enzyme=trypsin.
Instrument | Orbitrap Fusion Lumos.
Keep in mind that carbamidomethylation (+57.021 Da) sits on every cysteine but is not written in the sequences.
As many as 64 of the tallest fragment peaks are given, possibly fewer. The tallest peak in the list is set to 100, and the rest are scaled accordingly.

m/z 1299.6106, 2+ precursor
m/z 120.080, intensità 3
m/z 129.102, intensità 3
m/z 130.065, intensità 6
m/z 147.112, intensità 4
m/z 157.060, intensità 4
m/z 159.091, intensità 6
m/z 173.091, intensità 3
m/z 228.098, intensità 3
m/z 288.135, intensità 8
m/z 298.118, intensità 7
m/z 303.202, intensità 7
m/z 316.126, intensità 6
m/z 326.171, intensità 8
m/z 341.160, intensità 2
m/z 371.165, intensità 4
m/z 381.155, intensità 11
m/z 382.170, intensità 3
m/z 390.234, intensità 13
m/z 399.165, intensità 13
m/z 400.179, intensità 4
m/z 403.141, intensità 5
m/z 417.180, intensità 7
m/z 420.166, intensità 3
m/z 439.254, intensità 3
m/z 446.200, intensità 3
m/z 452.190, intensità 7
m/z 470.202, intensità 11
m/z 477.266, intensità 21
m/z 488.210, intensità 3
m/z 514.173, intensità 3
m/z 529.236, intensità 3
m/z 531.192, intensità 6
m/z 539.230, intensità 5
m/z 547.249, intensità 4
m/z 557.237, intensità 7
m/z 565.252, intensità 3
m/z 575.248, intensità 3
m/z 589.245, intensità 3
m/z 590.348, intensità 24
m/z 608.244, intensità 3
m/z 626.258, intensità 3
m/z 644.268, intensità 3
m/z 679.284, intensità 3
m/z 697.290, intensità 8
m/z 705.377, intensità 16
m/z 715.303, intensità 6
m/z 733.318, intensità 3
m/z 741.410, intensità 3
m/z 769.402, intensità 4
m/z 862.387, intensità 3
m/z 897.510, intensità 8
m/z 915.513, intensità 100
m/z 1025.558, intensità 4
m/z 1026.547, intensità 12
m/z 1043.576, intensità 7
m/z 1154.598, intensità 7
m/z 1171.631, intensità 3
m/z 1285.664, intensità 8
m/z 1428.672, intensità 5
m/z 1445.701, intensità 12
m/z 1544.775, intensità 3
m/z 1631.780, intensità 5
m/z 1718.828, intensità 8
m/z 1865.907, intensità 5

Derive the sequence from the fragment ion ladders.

The precursor at m/z 1299.6106 with charge 2+ has a neutral mass of 2597.207 Da.

The y series is read from the C-terminus and starts from water plus a proton (19.018):
y1 147.112: +128.094 = K
y(n) 303.202: +156.090 = a mass that would fit R, or G + V
y(n) 390.234: +87.032 = S
y(n) 477.266: +87.032 = S
y(n) 590.348: +113.082 = L/I
y(n) 705.377: +115.029 = D
y(n) 915.513: +210.136 = a mass that would fit L/I + P
y(n) 1043.576: +128.063 = Q
y(n) 1171.631: +128.055 = Q
y(n) 1285.664: +114.033 = N
y(n) 1445.701: +160.037 = C(+57.02)
y(n) 1544.775: +99.074 = V
y(n) 1718.828: +174.053 = maybe S + S
y(n) 1865.907: +147.079 = F
From the last y ion to the whole peptide (MH+): 732.31 = a gap, not read here

b ions, from the N-terminus, starting at a proton (1.007):
b2 316.126: +315.119 = a mass that would fit E + W
b3 417.180: +101.054 = T
b4 488.210: +71.030 = A
b5 575.248: +87.038 = S
b7 733.318: +158.070 = a mass that would fit A + S, or G + T

These steps get as far as (315.119 Da)TAS(158.070 Da)F(174.053 Da)VCNQQ(210.136 Da)DLSS(156.090 Da)K, leaving the gaps open. L = Leu or Ile.

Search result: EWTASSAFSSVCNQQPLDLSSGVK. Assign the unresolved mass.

Gap 315.119 -> EW (315.122)
Gap 158.070 -> SA (158.069)
Gap 174.053 -> SS (174.064)
Gap 210.136 -> PL (210.137)
Gap 156.090 -> GV (156.090)
Peptide mass: 2597.207 Da (calculated).

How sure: very strong, 99%
Peaks accounted for: 147.112 y1 | 303.202 y3 | 390.234 y4 | 477.266 y5 | 590.348 y6 | 705.377 y7 | 915.513 y9 | 1043.576 y10 | 1171.631 y11 | 1285.664 y12 | 1445.701 y13 | 1544.775 y14 | 1631.780 y15 | 1718.828 y16 | 1865.907 y17 | 316.126 b2 | 417.180 b3 | 488.210 b4 | 575.248 b5 | 733.318 b7 | 129.102 y1-H2O | 897.510 y9-H2O | 1025.558 y10-H2O | 1026.547 y10-NH3 | 1154.598 y11-NH3 | 1428.672 y13-NH3 | 298.118 b2-H2O | 399.165 b3-H2O | 470.202 b4-H2O | 557.237 b5-H2O | 644.268 b6-H2O | 715.303 b7-H2O | 862.387 b8-H2O | 288.135 a2 | 547.249 a5 | 173.091 internal TA | 326.171 internal PLD | 371.165 internal NQQ | 403.141 internal CNQ | 439.254 internal PLDL | 446.200 internal WTAS | 120.080 imm(F) | 159.091 imm(W)